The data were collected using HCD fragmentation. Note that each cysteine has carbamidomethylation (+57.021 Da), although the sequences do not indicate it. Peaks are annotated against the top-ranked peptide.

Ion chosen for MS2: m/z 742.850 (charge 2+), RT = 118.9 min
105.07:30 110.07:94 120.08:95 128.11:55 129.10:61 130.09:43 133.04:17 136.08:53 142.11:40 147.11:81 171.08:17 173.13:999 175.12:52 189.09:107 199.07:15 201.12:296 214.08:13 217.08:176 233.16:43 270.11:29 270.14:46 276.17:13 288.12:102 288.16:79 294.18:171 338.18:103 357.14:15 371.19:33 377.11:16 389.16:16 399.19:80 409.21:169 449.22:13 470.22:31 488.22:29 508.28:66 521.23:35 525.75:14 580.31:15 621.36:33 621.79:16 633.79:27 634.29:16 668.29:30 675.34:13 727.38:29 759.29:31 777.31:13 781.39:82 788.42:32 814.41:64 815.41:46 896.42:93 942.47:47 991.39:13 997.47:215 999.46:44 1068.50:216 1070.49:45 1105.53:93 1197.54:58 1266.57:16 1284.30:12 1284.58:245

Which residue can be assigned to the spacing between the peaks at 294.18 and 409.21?
The gap is 115.03, which matches aspartate (D), residue mass 115.03.

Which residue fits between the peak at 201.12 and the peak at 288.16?
A difference of 87.04 is observed; it matches serine (S), residue mass 87.03.

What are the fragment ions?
{"147.11": "y1 +K", "294.18": "y2 +F", "409.21": "y3 +D", "508.28": "y4 +V", "621.36": "y5 +L", "781.39": "y6 +C", "896.42": "y7 +D", "997.47": "y8 +T", "1068.50": "y9 +A", "1197.54": "y10 +E", "1284.58": "y11 +S", "201.12": "b2 +SI", "288.16": "b3 +S", "129.10": "y1-H2O", "130.09": "y1-NH3", "276.17": "y2-H2O", "525.75": "y9-H2O++", "1266.57": "y11-H2O", "633.79": "y11-H2O++", "634.29": "y11-NH3++", "270.14": "b3-H2O", "399.19": "b4-H2O", "470.22": "b5-H2O", "173.13": "a2", "189.09": "SE-CO internal", "199.07": "SE-H2O internal", "217.08": "SE internal", "270.11": "SEA-H2O internal", "288.12": "SEA internal", "377.11": "TDC internal", "120.08": "immonium F", "133.04": "immonium C(cam)"}

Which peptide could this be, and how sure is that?
#1 SISEATDCLVDFK 99%